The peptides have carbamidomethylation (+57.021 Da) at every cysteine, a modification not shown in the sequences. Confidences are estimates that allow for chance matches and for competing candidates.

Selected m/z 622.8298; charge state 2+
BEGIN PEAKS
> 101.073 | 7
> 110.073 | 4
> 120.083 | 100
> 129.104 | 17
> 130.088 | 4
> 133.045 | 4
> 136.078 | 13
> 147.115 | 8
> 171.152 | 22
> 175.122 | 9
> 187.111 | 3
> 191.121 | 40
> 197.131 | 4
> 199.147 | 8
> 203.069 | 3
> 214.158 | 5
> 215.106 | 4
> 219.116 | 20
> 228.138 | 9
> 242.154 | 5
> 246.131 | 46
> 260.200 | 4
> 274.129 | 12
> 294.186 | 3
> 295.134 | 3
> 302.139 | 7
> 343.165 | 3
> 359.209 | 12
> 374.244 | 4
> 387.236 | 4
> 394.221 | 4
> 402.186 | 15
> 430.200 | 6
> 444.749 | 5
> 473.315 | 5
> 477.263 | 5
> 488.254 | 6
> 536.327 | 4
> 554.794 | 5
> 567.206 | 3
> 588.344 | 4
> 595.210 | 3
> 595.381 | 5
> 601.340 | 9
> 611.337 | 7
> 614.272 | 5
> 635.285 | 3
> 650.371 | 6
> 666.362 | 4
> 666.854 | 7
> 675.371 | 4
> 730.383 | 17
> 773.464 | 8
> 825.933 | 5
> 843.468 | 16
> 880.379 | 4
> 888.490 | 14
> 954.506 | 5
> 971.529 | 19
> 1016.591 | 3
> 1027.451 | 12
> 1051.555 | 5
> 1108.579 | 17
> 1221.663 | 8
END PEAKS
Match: CIQIEIEPSR (99%)
Modified residues: only the fixed ones | Elemental formula: C52H89N15O18S | Mass error: +17.6 ppm | Bonds covered: 7 of 9 | Measured neutral mass: 1243.645 Da | Order not fixed by the main ion series: C1-I2, P8-S9
Identified fragments:
  101.073 Imm-Q
  133.045 a1
  175.122 y1
  246.131 a2
  274.129 b2
  359.209 y3
  402.186 b3
  477.263 y8-H2O++
  488.254 y4
  601.340 y5
  730.383 y6
  843.468 y7
  954.506 y8-NH3
  971.529 y8
Likely co-fragmented peptide: FASDVQLGYNGKDVNLK, charge 3, m/z 623.33; its peaks: y1 147.115, b2 219.116, y2 260.200, y3 374.244, y4 473.315, y5 588.344, y7 773.464

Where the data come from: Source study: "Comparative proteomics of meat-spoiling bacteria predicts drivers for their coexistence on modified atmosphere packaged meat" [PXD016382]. Sample details: material: bacterial cells; medium: meat simulation medium; time: exponential growth phase. Digestion protease: trypsin. MS2 spectra: HCD, acquired on Q Exactive HF-X.